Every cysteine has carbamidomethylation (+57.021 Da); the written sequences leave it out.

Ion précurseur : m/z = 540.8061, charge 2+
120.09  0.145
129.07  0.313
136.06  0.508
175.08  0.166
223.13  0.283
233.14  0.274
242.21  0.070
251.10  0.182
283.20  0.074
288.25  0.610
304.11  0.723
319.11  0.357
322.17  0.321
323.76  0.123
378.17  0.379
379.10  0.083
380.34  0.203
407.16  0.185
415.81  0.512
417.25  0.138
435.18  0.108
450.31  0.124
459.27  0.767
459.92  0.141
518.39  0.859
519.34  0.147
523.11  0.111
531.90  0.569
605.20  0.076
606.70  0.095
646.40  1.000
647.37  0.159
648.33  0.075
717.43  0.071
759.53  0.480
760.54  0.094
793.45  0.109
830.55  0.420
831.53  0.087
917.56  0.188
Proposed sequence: YSALKTELR
ID confidence: confident
Molecular formula: C48H81N13O15
Calculated mass: 1079.5975 Da
Precursor error: +0.1 ppm
Share of listed intensity explained: 74%
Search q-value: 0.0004
Neutral mass: 1079.598 Da
Order not shown by the fragments: none
Fragment annotation: 175.08 = y_1, 288.25 = y_2, 417.25 = y_3, 518.39 = y_4, 646.40 = y_5, 759.53 = y_6, 380.34 = y_6²⁺, 830.55 = y_7, 415.81 = y_7²⁺, 917.56 = y_8, 459.27 = y_8²⁺, 251.10 = b_2, 322.17 = b_3, 435.18 = b_4, 793.45 = b_7, 450.31 = y_8-H2O²⁺, 233.14 = b_2-H2O, 304.11 = b_3-H2O, 223.13 = a_2, 531.90 = prec-H2O²⁺, 519.34 = y_4 13C, 760.54 = y_6 13C, 831.53 = y_7 13C

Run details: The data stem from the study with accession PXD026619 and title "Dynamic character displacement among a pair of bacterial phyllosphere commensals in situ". Species listed for the study: Rhizobium sp. Leaf68 and Sphingomonas sp. Leaf257. The proteins were cleaved with trypsin. Instrument and fragmentation method: Orbitrap Fusion, HCD. Fragments were measured at unit resolution, so match them within 0.5 m/z.